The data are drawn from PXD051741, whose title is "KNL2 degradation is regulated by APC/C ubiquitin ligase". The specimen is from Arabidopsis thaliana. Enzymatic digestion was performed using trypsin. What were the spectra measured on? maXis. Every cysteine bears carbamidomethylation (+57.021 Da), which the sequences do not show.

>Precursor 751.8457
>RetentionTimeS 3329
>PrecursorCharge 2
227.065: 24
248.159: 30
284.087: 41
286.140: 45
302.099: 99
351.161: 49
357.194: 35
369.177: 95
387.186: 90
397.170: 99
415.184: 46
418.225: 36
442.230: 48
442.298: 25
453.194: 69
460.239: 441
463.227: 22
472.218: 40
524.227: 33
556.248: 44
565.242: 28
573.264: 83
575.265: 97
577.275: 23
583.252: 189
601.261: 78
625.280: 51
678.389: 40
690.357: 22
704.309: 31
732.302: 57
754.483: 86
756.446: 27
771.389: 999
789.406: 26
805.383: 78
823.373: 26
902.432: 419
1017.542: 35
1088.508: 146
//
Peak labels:
  248.159 y2 +TK
  460.239 y4 +PD
  575.265 y5 +D
  771.389 y7 +PV
  902.432 y8 +M
  1088.508 y9 +W
  302.099 b3 +EN[+0.9840]G
  415.184 b4 +L
  601.261 b5 +W
  732.302 b6 +M
  442.230 y4-H2O
  227.065 b2-H2O
  284.087 b3-H2O
  397.170 b4-H2O
  583.252 b5-H2O
  387.186 a4
  573.264 a5
  704.309 a6
  286.140 internal N[+0.9840]GL
  357.194 internal GLW
  472.218 internal N[+0.9840]GLW
  625.280 internal PVDPDT
Proposed peptide: EN[+0.9840]GLWMPVDPDTK (confidence 95%)
Chemical formula: C66H99N15O23S | Monoisotopic mass: 1501.6759 Da | Mass error: +0.6 ppm | Cleavages seen: 7 of 12 | Observed mass: 1501.677 Da | Residues whose order the peaks leave open: E1-G3, P7-V8, P10-D11, T12-K13